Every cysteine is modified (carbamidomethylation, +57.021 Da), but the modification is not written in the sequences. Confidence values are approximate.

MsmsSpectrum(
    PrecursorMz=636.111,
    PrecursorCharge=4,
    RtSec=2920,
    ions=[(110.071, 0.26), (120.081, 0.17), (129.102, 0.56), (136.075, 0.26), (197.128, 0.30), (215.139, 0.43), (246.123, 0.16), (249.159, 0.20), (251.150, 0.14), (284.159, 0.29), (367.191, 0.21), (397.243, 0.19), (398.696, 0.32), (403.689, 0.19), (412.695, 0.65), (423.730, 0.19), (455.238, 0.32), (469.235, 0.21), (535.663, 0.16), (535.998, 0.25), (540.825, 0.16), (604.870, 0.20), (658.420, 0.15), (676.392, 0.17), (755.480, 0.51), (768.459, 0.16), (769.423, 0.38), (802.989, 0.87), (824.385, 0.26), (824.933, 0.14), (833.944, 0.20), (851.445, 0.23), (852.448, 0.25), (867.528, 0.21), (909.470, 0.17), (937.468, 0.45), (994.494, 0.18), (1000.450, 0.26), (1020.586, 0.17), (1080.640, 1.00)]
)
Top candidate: RPVHSSCIPSVLKPVEPSLGLLR - 90%
Mods: only the fixed ones; Molecular formula: C113H193N33O31S; Calculated monoisotopic mass: 2540.4261 Da; Explained intensity: 54%; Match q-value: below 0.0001; Protein's organism: Homo sapiens; Observed mass: 2540.415 Da; Order taken from the database: R1-C7, P9-L12, P14-E16, S18-R23
Fragment annotation: 658.420 y6 | 755.480 y7 | 1080.640 y10 | 540.825 y10(2+) | 604.870 y11(2+) | 802.989 y15(2+) | 535.663 y15(3+) | 824.385 b7 | 412.695 b7(2+) | 937.468 b8 | 469.235 b8(2+) | 403.689 b7-18(2+) | 909.470 a8 | 197.128 int PV | 284.159 int PSV | 397.243 int IPSV | 110.071 imm H | 535.998 y15(3+) isotope

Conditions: The biological material was derived from Homo sapiens. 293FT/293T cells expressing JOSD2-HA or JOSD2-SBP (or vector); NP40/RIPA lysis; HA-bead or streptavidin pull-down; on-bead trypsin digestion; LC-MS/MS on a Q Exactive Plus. Sample conditions: material: cell lysate affinity pull-down. Proteins were proteolysed with trypsin. Run on Q Exactive Plus, fragmented with HCD.